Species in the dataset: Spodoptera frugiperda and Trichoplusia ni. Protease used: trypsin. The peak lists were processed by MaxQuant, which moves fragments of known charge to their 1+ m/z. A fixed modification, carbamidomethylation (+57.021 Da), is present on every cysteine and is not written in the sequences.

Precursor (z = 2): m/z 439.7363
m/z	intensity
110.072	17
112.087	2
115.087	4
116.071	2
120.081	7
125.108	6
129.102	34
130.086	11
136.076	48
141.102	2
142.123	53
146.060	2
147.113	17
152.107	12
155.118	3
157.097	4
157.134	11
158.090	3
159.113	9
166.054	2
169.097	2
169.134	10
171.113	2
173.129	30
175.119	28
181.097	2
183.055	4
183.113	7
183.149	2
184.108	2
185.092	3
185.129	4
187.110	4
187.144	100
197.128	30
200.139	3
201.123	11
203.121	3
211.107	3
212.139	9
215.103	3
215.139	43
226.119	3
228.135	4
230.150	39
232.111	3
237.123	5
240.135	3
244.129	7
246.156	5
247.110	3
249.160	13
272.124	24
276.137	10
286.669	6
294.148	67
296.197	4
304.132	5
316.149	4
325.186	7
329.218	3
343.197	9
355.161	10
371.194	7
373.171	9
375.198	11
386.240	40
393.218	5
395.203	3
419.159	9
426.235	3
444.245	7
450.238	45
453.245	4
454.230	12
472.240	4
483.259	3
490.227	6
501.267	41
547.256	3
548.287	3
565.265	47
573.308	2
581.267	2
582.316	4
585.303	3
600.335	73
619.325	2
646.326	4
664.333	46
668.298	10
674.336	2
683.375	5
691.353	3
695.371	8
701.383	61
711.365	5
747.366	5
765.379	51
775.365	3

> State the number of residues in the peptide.
The peptide has 8 residues.

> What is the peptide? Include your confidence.
ITVDGVM(ox)K
Certainty: firm, 99%

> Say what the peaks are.
129.102 y1-H2O | 130.086 y1-NH3 | 147.113 y1 | 187.144 a2 | 197.128 b2-H2O | 215.139 b2 | 230.150 y2-CH4SO | 272.124 int VDG | 276.137 y2-H2O | 294.148 y2 | 296.197 b3-H2O | 304.132 int GVM(ox) | 316.149 int TVD | 329.218 y3-CH4SO | 371.194 int VDGV | 373.171 int TVDG | 386.240 y4-CH4SO | 393.218 y3 | 419.159 int DGVM(ox) | 450.238 y4 | 501.267 y5-CH4SO | 547.256 y5-H2O | 565.265 y5 | 600.335 y6-CH4SO | 646.326 y6-H2O | 664.333 y6 | 701.383 y7-CH4SO | 747.366 y7-H2O | 765.379 y7

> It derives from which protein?
Defective in cullin neddylation protein (LOC118262488, A0A2H1VEN6, Spodoptera frugiperda), residues 81 to 88 (shared; other genes: 1).

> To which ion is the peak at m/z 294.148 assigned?
It is y2 at m/z 294.148: the last 2 residues (MK), charge 1+.

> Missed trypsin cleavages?
None.

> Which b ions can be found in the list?
b2.